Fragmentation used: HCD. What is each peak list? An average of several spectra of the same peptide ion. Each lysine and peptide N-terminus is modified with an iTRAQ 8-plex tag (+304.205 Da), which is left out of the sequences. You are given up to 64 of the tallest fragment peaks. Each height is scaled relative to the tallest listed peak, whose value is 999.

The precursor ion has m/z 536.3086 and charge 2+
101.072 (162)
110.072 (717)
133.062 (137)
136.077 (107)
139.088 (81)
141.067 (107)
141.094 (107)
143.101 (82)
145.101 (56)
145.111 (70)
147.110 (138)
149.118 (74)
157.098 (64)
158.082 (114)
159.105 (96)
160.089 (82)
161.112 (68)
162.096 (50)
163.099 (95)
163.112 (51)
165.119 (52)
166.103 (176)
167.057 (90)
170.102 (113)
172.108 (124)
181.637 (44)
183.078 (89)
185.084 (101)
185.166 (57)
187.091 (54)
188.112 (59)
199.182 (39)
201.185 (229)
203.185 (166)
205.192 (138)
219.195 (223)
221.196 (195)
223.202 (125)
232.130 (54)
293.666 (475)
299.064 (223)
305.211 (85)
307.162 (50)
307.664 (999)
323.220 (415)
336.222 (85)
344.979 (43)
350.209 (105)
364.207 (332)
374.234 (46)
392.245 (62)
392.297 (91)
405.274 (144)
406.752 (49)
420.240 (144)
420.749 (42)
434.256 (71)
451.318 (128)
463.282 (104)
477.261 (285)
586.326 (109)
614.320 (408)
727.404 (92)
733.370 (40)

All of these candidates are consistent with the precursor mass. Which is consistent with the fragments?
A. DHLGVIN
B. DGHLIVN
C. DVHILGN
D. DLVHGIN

B, peptide DGHLIVN. Series b and y, matched ions: 4 for A, 8 for B, 2 for C and 2 for D.

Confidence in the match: 99%
Assignments:
immonium H 110.072
y1 133.062
y2 232.130
tag ion 305.211
b4^2 364.207
a1 392.245
b1 420.240
b5^2 420.749
b2 477.261
a3 586.326
b3 614.320
b4 727.404